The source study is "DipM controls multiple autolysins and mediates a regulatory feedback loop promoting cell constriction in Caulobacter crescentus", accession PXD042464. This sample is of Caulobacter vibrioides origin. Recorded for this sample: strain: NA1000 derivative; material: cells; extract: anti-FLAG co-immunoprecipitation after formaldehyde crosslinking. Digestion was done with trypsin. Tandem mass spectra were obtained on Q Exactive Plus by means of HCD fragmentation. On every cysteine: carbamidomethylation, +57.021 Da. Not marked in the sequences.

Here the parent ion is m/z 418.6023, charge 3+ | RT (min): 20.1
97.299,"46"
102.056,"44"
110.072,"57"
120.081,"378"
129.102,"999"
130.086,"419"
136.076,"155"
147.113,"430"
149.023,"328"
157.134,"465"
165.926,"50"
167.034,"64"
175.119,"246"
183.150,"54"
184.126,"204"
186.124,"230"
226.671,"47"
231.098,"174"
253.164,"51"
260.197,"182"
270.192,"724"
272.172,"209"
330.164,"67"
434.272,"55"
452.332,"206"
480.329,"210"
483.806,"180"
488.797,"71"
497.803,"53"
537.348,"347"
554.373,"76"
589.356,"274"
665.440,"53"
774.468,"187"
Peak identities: 102.06 immonium E, 129.10 y1-H2O, 130.09 y1-NH3, 147.11 y1, 175.12 b3-H2O++, 184.13 b3++, 186.12 int. GK, 231.10 int. TE, 253.16 b2-NH3, 260.20 y2, 270.19 b2, 330.16 int. TEV, 452.33 a4, 480.33 b4, 483.81 y9-H2O++, 488.80 b9-H2O++, 497.80 b9++, 537.35 b5, 589.36 y5, 665.44 b6, 774.47 y7
Sequence: RIPIGKTEVLK (99%)
Elemental formula: C57H104N16O15
Monoisotopic mass: 1252.7867 Da
Precursor mass error: -1.3 ppm
Bond coverage: 7 of 10
Protein match: Peptidase, M16 family (CCNA_02721, A0A0H3CCX1)
Precursor neutral mass: 1252.785 Da